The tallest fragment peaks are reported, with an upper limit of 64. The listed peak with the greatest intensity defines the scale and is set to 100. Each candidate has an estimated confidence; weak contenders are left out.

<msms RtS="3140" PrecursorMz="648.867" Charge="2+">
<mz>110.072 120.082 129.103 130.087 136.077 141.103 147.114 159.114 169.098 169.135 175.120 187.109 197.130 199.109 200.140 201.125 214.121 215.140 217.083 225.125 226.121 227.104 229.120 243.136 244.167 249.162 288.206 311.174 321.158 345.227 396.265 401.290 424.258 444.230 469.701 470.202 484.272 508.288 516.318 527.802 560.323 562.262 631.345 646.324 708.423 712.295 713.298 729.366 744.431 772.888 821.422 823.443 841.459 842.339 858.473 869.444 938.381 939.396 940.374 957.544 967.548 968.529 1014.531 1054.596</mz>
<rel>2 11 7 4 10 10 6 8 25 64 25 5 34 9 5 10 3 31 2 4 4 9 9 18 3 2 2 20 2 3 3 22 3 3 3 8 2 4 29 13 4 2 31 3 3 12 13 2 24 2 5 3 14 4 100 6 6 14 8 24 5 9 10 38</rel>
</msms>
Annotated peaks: {"175.120": "y1+", "288.206": "y2+", "401.290": "y3+", "516.318": "y4+", "631.345": "y5+", "744.431": "y6+", "858.473": "y7+", "957.544": "y8+", "1054.596": "y9+", "527.802": "y9++", "243.136": "b2+", "225.125": "b2-H2O+", "215.140": "a2+", "169.135": "int(PV-CO)", "197.130": "int(PV)", "199.109": "int(EP-CO)", "201.125": "int(ID-CO)", "214.121": "int(VN)", "227.104": "int(EP)", "229.120": "int(ID)", "311.174": "int(PVN)", "424.258": "int(PVNI)"}
Matches:
#1 IEPVNIDDLIR - 0.99
Mods: none; Chemical formula: C57H97N15O19; Calculated monoisotopic mass: 1295.7085 Da; Protein: Serine/threonine-protein kinase B-raf (BRAF, P15056); Taxon: Homo sapiens; Precursor neutral mass: 1295.719 Da

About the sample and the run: Sample: Homo sapiens. Fragmentation = HCD.